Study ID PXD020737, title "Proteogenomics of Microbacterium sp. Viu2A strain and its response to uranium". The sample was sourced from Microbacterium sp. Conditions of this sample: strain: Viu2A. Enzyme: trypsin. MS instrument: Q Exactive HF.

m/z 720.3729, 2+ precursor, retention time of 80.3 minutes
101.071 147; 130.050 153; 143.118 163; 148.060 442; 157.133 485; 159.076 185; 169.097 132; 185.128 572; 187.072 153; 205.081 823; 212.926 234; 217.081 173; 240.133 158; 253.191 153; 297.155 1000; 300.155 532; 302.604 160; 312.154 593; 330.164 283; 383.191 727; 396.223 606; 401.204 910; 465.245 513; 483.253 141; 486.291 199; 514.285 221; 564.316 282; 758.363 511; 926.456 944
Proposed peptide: ALDTLPAPAQVSAGE
Est. probability: 0.99
Lower-ranked matches: n/a
Molecular formula: C62H102N16O23
Theoretical neutral mass: 1438.7304 Da
Mass error: +0.6 ppm
Share of listed intensity explained: 94%
Measured neutral mass: 1438.731 Da
Order not shown by the fragments: A1-L2, P6-A7, P8-A13
Annotation:
101.071 immonium Q
130.050 y1-H2O
148.060 y1
157.133 a2
159.076 internal SA
169.097 internal PA
185.128 b2
187.072 y2-H2O
205.081 y2
217.081 internal DT
240.133 internal APA
297.155 internal PAQ
300.155 b3
312.154 internal LDT-H2O
330.164 internal LDT
383.191 b4-H2O
396.223 internal PAQV
401.204 b4
465.245 internal PAPAQ
483.253 internal PAQVS
486.291 a5
514.285 b5
564.316 internal PAPAQV
758.363 y8
926.456 y10